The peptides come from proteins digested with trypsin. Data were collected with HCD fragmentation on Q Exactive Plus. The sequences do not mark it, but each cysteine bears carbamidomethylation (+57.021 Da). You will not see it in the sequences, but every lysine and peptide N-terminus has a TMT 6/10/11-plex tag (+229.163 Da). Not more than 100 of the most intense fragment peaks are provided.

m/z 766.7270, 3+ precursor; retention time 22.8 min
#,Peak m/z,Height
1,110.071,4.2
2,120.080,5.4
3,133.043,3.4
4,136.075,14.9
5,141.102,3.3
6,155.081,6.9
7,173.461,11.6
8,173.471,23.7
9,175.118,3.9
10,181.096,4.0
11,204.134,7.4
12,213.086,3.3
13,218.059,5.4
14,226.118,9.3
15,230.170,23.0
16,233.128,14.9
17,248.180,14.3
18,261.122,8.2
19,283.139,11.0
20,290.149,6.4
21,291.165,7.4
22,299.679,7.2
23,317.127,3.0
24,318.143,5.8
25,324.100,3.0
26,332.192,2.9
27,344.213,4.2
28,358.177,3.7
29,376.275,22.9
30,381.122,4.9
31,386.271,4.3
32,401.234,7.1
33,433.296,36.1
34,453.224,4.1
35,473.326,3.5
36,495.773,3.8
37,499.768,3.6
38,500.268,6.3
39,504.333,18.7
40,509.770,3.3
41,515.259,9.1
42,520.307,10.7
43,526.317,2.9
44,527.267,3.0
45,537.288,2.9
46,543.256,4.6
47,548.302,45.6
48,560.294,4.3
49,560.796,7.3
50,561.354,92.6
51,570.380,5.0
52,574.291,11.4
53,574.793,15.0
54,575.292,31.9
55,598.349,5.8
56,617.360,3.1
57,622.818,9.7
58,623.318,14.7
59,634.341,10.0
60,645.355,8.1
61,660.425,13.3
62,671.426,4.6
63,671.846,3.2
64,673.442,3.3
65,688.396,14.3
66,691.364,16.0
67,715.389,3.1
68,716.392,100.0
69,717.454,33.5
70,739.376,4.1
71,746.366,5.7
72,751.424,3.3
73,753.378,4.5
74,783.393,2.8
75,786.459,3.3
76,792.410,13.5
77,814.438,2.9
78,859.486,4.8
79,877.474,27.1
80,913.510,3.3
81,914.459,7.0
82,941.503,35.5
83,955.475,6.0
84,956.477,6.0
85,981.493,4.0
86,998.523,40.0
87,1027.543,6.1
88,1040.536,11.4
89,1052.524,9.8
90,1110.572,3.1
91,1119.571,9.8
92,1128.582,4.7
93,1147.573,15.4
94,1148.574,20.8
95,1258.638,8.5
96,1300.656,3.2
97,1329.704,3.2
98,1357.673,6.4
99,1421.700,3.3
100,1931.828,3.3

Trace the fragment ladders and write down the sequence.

The precursor sits at m/z 766.7270 with charge 3+, so the neutral mass is 2297.159 Da.

y series, read from the C-terminus, beginning at water plus a proton (19.018):
y1 376.275: +357.257 = K(+229.16)
y2 433.296: +57.021 = G
y3 504.333: +71.037 = A
y4 561.354: +57.021 = G
y5 660.425: +99.071 = V
y7 877.474: +217.049 = perhaps C(+57.02) + G (order unknown)
y8 1040.536: +163.062 = Y
y10 1300.656: +260.120 = perhaps L/I + M(+15.99), or P + Y (order unknown)
y11 1357.673: +57.017 = G
From the end of the y ladder to the whole peptide (MH+): 940.49 = a stretch that the mass alone does not identify

Take a proton (1.007) as the start and read the b series from the N-terminus:
b1 344.213: +343.206 = N with the terminal +229.16
b2 401.234: +57.021 = G
b3 548.302: +147.068 = F
b4 645.355: +97.053 = P
b5 716.392: +71.037 = A
b7 941.503: +225.111 = perhaps P + Q (order unknown)
b8 998.523: +57.020 = G
b10 1258.638: +260.115 = perhaps L/I + M(+15.99), or P + Y (order unknown)
b11 1421.700: +163.062 = Y

Combined: NGFPA[225.111 Da]G[260.115 Da]Y[217.049 Da]VGAGK. These steps give only the mass of each gap.

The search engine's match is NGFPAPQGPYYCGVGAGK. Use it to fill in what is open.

- PQ: calculated 225.111, observed 225.111
- PY: calculated 260.116, observed 260.115
- C[Carbamidomethyl]G: calculated 217.052, observed 217.049
Whole peptide: calculated 2297.167 Da, measured 2297.159.

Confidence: 99%
Identified fragments:
120.080 → Imm-F
133.043 → Imm-C(cam)
136.075 → Imm-Y
155.081 → internal-GP
218.059 → internal-CG
226.118 → internal-PQ
230.170 → cleaved tag
233.128 → internal-PY-CO
261.122 → internal-PY
283.139 → internal-PQG
317.127 → internal-CGV
318.143 → internal-GPY
324.100 → internal-YC
344.213 → b1
376.275 → y1
381.122 → internal-YCG
401.234 → b2
433.296 → y2
504.333 → y3
520.307 → a3
543.256 → internal-PQGPY
548.302 → b3
561.354 → y4
617.360 → a4
645.355 → b4
660.425 → y5
688.396 → a5
716.392 → b5
877.474 → y7
913.510 → a7
941.503 → b7
981.493 → b8-NH3
998.523 → b8
1040.536 → y8
1258.638 → b10
1300.656 → y10
1357.673 → y11
1421.700 → b11